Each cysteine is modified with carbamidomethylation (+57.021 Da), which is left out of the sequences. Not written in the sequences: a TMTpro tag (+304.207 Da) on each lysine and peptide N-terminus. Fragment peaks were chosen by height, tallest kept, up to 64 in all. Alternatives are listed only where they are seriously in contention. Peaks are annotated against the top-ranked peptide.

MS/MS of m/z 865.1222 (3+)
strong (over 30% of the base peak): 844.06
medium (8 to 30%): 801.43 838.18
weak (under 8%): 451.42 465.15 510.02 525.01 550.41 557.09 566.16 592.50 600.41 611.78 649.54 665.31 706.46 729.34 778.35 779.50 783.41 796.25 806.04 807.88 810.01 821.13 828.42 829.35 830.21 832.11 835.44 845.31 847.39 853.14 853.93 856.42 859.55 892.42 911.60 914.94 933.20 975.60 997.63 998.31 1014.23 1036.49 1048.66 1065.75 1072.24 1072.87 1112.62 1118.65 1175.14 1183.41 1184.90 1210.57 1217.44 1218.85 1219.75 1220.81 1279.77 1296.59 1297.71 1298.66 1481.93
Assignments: 729.34 y6, 828.42 y7, 975.60 y8, 1112.62 y9, 1297.71 y11, 649.54 y11++, 807.88 y14++, 665.31 b3, 778.35 b4, 1183.41 b9, 1296.59 b10, 810.01 b13++, 933.20 b15++, 997.63 b16++, 829.35 y7 iso1, 1298.66 y11 iso1
Call: CTVIGGSGFLGQHM(ox)VEQLLAR (99%)
Mods: oxidation on M14
Calculated mass: 2592.3477 Da
Precursor mass error: -1.1 ppm
Bond coverage: 10 of 20
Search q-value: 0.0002

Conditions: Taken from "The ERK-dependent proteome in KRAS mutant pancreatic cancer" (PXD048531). organism=Homo sapiens. Digestion protease: trypsin. Spectra from Orbitrap Fusion Lumos, fragmentation method CID. Fragment m/z values are accurate only to about 0.5.